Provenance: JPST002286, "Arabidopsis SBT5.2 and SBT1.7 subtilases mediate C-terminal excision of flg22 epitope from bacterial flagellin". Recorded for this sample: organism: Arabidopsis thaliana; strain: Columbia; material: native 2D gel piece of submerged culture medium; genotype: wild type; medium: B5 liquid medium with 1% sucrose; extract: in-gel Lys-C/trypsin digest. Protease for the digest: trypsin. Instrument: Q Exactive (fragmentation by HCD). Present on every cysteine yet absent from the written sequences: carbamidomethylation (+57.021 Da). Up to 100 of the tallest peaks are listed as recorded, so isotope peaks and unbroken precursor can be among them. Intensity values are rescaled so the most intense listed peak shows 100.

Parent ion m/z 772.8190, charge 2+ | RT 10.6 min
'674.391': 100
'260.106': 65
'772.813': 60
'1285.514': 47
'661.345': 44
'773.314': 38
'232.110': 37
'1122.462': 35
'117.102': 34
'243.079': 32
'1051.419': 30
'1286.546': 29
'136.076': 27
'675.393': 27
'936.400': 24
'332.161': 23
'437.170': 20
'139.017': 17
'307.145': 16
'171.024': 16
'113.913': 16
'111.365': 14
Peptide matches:
1. VCYADCDRPTCK, 99%
Chemical formula: C61H97N19O22S3
Matched intensity: 57%
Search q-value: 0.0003
Precursor neutral mass: 1543.623 Da
Residues whose order the peaks leave open: V1-C2, C6-D7, R8-T10, C11-K12
Assigned peaks:
- Y immonium, 136.076
- a2+, 232.110
- b2+, 260.106
- y2+, 307.145
- y5+, 661.345
- precursor++, 772.813
- precursor++ iso1, 773.314
- y7+, 936.400
- y8+, 1051.419
- y9+, 1122.462
- y10+, 1285.514